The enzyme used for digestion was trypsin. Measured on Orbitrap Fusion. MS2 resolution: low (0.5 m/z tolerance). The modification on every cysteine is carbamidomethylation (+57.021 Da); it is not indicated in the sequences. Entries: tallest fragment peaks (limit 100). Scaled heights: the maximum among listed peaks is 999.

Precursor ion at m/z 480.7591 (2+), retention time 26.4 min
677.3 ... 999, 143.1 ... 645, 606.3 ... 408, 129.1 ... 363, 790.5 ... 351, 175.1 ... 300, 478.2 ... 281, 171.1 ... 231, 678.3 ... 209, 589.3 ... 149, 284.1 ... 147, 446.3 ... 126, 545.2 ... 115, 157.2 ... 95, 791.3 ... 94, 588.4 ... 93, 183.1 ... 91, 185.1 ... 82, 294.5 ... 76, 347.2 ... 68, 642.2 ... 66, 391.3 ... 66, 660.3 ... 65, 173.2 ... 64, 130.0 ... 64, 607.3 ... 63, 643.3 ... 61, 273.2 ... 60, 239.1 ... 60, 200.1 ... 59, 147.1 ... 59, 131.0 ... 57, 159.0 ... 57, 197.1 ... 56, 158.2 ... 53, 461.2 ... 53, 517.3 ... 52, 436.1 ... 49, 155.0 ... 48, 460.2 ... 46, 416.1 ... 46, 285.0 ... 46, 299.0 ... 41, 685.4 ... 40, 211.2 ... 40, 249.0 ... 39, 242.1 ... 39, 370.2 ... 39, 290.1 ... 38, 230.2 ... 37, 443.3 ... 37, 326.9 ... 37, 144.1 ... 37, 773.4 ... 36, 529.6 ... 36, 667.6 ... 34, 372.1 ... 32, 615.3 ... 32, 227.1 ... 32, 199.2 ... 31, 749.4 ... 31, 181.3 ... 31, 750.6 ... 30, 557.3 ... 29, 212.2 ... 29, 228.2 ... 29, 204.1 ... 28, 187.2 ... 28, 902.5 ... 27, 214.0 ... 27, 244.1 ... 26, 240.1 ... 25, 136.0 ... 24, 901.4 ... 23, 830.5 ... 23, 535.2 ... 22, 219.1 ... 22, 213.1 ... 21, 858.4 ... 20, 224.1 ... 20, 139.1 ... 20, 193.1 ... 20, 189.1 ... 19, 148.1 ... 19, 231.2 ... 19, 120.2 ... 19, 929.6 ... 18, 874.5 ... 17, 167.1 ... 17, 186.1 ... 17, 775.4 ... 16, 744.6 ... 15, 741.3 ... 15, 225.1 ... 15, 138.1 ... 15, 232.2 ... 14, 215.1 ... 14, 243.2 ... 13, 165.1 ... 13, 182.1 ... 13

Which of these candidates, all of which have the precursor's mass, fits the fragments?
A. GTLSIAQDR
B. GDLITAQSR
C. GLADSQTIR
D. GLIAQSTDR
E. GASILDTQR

D: GLIAQSTDR. Matches among the b and y ions: 3 for A, 4 for B, 5 for C, 10 for D and 3 for E.

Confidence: 0.99
Ion assignments:
- y(6), 677.3
- a(2), 143.1
- y(5), 606.3
- y(7), 790.5
- y(1), 175.1
- y(4), 478.2
- b(2), 171.1
- y(6) iso1, 678.3
- y(5)-NH3, 589.3
- b(3), 284.1
- y(1)-H2O, 157.2
- y(7) iso1, 791.3
- y(3), 391.3
- y(6)-NH3, 660.3
- y(5) iso1, 607.3
- y(4)-NH3, 461.2
- y(4)-H2O, 460.2
- y(2), 290.1
- y(7)-NH3, 773.4